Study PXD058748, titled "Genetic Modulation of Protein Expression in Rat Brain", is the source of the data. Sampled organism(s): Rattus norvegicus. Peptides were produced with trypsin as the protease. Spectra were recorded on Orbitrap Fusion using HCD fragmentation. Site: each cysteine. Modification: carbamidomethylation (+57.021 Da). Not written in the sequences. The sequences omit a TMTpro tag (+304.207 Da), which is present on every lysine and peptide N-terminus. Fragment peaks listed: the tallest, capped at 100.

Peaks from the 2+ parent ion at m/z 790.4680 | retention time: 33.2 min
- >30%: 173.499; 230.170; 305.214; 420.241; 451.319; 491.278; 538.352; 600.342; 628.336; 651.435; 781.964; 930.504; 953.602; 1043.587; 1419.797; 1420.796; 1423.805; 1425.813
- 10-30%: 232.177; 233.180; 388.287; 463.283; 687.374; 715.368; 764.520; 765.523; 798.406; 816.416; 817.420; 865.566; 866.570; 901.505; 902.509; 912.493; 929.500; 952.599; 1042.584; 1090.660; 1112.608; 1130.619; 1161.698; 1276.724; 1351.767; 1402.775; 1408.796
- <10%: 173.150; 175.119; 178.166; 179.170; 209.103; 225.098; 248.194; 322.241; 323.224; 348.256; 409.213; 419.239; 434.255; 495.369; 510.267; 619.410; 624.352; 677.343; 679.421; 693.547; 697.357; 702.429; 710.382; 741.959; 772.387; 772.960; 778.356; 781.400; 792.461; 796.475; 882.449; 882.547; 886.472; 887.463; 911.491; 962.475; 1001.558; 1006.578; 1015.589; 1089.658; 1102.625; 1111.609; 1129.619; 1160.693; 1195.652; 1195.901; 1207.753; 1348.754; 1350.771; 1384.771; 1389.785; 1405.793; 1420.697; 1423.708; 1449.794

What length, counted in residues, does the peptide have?
Residues: 9.

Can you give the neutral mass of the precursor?
From (m/z − 1.00728) × 2 we get 1578.921 Da.

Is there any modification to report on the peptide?
No reportable modification.

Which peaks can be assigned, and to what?
  420.241 b1
  538.352 y2
  451.319 y1
  491.278 b2
  628.336 b3
  651.435 y3
  305.214 whole tag
  600.342 a3
  930.504 b6 isotope
  715.368 b4
  929.500 b6
  1042.584 b7
  866.570 y5 isotope
  865.566 y5
  463.283 a2
  952.599 y6
  764.520 y4
  798.406 b5-18
  816.416 b5
  901.505 a6
  687.374 a4
  1089.658 y7
  697.357 b4-18
  209.103 int. AH
  1160.693 y8
  911.491 b6-18
  1111.609 b8-18
  225.098 int. HS
  1129.619 b8

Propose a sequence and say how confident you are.
DAHSTLLSK (very strong)

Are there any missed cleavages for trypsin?
No missed cleavages.